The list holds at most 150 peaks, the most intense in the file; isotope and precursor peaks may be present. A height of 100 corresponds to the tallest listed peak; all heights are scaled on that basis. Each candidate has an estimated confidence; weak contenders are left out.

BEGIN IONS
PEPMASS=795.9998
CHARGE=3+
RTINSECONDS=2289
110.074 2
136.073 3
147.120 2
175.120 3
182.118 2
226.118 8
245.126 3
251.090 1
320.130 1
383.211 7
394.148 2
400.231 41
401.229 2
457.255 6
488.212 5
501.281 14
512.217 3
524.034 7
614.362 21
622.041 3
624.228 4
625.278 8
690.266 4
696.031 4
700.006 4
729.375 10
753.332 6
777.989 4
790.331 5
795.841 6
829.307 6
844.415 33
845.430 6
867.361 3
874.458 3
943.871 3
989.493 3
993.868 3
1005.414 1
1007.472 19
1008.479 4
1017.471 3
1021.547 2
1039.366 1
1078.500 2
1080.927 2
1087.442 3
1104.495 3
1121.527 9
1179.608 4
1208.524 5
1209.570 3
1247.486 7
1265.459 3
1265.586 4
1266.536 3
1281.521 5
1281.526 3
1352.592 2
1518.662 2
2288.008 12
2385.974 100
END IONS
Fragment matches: 175.120 [y(1) +R], 400.231 [y(3) +PQ], 501.281 [y(4) +T], 614.362 [y(5) +L], 729.375 [y(6) +D], 844.415 [y(7) +D], 1007.472 [y(8) +Y], 1121.527 [y(9) +N], 1208.524 [y(10) +S], 1265.586 [y(11) +G], 1352.592 [y(12) +S], 1080.927 [y(18)++], 226.118 [b(2) +PQ], 488.212 [b(4) +FD], 625.278 [b(5) +H], 753.332 [b(6) +Q], 867.361 [b(7) +N], 1265.459 [b(11)], 690.266 [b(12)++ +N], 829.307 [b(14)++ +YD], 993.868 [b(17)++ +DLT], 383.211 [y(3)-NH3], 989.493 [y(8)-H2O], 1104.495 [y(9)-NH3], 512.217 [b(9)-H3PO4++], 1247.486 [b(11)-H2O], 624.228 [b(11)-H2O++], 1281.526 [b(12)-H3PO4], 790.331 [precursor-NH3+++], 2385.974 [precursor], 136.073 [imm(Y)], 401.229 [y(3) isotope], 845.430 [y(7) isotope], 1008.479 [y(8) isotope]
Proposed sequence: PQFDHQNS[+79.9663]SGSNYDDLTPQR
Estimated confidence: likely, 75%
Could also be: PQFDHQNSS[+79.9663]GSNYDDLTPQR [unlikely, 15%]
The doubt is over which residue is modified.

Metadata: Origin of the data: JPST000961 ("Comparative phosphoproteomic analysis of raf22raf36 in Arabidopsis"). The origin of the sample is Arabidopsis thaliana. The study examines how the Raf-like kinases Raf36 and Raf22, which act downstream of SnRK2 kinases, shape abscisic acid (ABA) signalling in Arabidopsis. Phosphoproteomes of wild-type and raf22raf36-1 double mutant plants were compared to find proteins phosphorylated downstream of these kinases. The protease here was trypsin. The instrument in this experiment was TripleTOF 5600.